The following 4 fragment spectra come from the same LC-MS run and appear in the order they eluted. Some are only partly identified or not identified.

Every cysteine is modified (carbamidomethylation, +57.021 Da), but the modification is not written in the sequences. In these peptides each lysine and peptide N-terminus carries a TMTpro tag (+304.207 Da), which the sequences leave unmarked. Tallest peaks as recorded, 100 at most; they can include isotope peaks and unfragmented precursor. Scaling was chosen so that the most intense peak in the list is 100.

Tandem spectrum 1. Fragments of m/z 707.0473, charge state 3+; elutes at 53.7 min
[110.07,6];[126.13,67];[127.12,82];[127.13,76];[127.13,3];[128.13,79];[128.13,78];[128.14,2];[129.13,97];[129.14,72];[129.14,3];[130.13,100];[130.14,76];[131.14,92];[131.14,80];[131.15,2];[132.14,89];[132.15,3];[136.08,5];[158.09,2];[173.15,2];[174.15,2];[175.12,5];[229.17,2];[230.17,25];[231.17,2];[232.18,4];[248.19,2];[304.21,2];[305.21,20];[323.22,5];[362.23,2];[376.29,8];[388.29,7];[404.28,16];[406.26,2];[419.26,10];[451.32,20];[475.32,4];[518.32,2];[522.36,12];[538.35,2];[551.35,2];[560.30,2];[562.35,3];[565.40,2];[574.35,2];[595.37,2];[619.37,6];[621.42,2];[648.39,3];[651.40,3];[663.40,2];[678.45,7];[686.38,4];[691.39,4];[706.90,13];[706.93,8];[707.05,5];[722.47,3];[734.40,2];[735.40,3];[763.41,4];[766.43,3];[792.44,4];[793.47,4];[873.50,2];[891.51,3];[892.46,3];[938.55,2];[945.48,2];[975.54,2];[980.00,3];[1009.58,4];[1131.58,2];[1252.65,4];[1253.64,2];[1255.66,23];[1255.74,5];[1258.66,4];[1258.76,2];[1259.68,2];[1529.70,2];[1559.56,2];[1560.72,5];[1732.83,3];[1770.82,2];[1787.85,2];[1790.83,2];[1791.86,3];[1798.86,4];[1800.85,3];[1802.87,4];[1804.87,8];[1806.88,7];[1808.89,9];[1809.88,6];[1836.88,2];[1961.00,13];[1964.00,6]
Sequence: VFNTTERDEQGSK - moderate, 70%; alternatively something else - very weak, 30%
What each peak is:
130.13 → reporter
129.13 → reporter
131.14 → reporter
132.14 → reporter
127.12 → reporter
131.14 → reporter
128.13 → reporter
128.13 → reporter
127.13 → reporter
130.14 → reporter
129.14 → reporter
126.13 → reporter
451.32 → y1
305.21 → whole tag
404.28 → b1
376.29 → a1
707.05 → precursor(3+)
1252.65 → y8
127.13 → reporter
132.15 → reporter
129.14 → reporter
595.37 → y3
551.35 → b2
131.15 → reporter
128.14 → reporter
538.35 → y2
Looks chimeric with: TLEDEAK/2 at m/z 707.41, with y2 522.36, b3 648.39, y3 651.40, b4 763.41, y4 766.43, b5 892.46

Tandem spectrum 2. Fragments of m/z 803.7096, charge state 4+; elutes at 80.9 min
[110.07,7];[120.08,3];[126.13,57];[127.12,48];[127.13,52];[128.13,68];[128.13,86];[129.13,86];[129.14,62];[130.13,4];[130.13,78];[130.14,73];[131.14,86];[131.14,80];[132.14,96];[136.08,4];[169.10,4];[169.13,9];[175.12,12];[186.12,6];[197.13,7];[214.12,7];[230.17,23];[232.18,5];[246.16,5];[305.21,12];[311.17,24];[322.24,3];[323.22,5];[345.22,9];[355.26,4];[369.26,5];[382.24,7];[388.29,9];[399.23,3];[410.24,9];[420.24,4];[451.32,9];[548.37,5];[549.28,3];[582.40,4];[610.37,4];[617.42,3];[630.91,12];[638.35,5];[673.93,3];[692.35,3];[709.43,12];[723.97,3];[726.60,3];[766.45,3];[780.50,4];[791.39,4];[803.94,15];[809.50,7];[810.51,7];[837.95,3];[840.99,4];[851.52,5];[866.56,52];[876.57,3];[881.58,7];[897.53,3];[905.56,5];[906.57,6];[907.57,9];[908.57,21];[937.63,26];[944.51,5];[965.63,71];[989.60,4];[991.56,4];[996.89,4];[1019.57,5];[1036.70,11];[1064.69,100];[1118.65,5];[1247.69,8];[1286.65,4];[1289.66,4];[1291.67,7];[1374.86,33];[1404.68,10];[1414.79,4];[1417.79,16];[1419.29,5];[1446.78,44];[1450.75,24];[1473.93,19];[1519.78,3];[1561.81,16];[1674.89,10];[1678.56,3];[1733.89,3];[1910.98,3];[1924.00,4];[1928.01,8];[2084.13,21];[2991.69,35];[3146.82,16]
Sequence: KEVVPVNVLDAQEEM(ox)KEVAR - very strong, 99%
What each peak is:
1064.69 → b4
132.14 → reporter
131.14 → reporter
128.13 → reporter
129.13 → reporter
131.14 → reporter
130.13 → reporter
130.14 → reporter
965.63 → b3
128.13 → reporter
129.14 → reporter
126.13 → reporter
127.13 → reporter
866.56 → b2
127.12 → reporter
1446.78 → y10-64
1374.86 → b7
937.63 → a3
311.17 → internal PVN
2084.13 → y16-64
1473.93 → b8
1561.81 → y11-64
305.21 → whole tag
175.12 → y1
630.91 → b6(2+)
1036.70 → a4
1674.89 → y12-64
410.24 → internal VPVN
345.22 → y3
1247.69 → y8-64
906.57 → y5
246.16 → y2
638.35 → internal PVNVLD
1118.65 → y7-64
851.52 → b10(2+)
369.26 → b1(2+)
989.60 → y6-64
130.13 → reporter

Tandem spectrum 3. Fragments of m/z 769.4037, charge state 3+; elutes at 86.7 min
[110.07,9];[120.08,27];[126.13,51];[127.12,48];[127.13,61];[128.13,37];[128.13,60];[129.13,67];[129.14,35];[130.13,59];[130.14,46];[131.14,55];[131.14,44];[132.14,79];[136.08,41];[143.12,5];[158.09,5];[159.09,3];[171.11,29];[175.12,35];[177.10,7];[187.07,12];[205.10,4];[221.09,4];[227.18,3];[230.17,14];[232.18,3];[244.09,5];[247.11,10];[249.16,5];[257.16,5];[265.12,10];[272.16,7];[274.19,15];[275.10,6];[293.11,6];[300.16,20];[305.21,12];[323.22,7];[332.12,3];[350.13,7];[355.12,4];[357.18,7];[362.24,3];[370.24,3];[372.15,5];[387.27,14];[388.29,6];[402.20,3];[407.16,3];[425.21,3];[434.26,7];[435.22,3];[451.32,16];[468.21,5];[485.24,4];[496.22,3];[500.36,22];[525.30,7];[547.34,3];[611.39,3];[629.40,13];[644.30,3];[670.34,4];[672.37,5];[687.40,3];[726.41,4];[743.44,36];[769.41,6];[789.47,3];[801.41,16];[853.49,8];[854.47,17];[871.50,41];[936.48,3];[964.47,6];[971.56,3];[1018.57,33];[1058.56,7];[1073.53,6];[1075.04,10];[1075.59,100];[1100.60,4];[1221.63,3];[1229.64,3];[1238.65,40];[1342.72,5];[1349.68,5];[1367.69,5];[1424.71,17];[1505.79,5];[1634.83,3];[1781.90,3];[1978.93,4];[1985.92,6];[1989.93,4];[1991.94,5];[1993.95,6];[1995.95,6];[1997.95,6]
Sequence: GYFEYIEENKYSR - very strong, 99%
What each peak is:
132.14 → reporter
129.13 → reporter
127.13 → reporter
128.13 → reporter
130.13 → reporter
131.14 → reporter
126.13 → reporter
127.12 → reporter
130.14 → reporter
131.14 → reporter
136.08 → imm(Y)
128.13 → reporter
129.14 → reporter
175.12 → y1
120.08 → imm(F)
801.41 → b4
305.21 → whole tag
525.30 → b2
964.47 → b5
672.37 → b3
1342.72 → y8
1505.79 → y9
158.09 → y1-17
1100.60 → y6
1229.64 → y7
362.24 → b1
1781.90 → y11
1634.83 → y10
425.21 → y3
936.48 → a5
971.56 → y5

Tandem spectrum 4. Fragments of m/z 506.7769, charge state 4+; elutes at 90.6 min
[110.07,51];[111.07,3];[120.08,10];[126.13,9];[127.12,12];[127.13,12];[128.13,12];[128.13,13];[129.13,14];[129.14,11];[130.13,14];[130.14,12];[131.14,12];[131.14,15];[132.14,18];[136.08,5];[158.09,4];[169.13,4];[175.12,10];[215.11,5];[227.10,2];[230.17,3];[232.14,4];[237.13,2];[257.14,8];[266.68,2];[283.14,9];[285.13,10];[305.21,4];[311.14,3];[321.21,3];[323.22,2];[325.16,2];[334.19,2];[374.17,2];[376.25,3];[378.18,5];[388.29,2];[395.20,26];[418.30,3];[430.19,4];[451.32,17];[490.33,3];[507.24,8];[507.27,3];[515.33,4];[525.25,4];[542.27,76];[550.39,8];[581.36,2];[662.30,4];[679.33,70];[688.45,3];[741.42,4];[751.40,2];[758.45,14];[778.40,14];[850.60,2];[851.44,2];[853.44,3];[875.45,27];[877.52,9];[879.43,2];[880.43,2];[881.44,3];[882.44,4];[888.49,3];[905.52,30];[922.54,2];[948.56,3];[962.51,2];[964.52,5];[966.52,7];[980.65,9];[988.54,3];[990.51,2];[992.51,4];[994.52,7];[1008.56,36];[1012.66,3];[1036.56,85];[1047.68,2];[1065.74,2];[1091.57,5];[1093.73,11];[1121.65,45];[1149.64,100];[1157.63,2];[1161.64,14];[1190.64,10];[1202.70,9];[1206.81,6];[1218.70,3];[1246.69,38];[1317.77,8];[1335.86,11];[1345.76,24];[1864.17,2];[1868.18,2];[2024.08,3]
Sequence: ARPEFMLPVHFYGR - very strong, 99%
What each peak is:
1149.64 → b7
1036.56 → b6
542.27 → y4
679.33 → y5
110.07 → imm(H)
1121.65 → a7
1246.69 → b8
1008.56 → a6
905.52 → b5
875.45 → y7
395.20 → y3
1345.76 → b9
132.14 → reporter
131.14 → reporter
758.45 → b4
130.13 → reporter
778.40 → y6
129.13 → reporter
128.13 → reporter
127.13 → reporter
131.14 → reporter
130.14 → reporter
128.13 → reporter
127.12 → reporter
129.14 → reporter
120.08 → imm(F)
285.13 → internal HF
175.12 → y1
877.52 → a5
283.14 → internal FY-28
126.13 → reporter
257.14 → internal HF-28
1317.77 → a9
136.08 → imm(Y)
378.18 → y3-17
215.11 → y2-17
305.21 → whole tag
232.14 → y2
515.33 → b2-17
662.30 → y5-17
158.09 → y1-17
525.25 → y4-17
741.42 → b4-17
311.14 → internal FY
376.25 → b1
888.49 → b5-17
1218.70 → a8
2024.08 → precursor
111.07 → imm(H) 13C
988.54 → y8
334.19 → internal PVH
227.10 → internal PE
237.13 → internal VH
266.68 → b2(2+)
374.17 → internal PEF

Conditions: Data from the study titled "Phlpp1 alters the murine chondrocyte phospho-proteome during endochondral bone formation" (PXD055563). Species of origin: Mus musculus. Recorded for this sample: material: chondrocytes; extract: total protein (unenriched); fraction: 05. Proteins were digested with trypsin. The measurements were made on Orbitrap Fusion Lumos.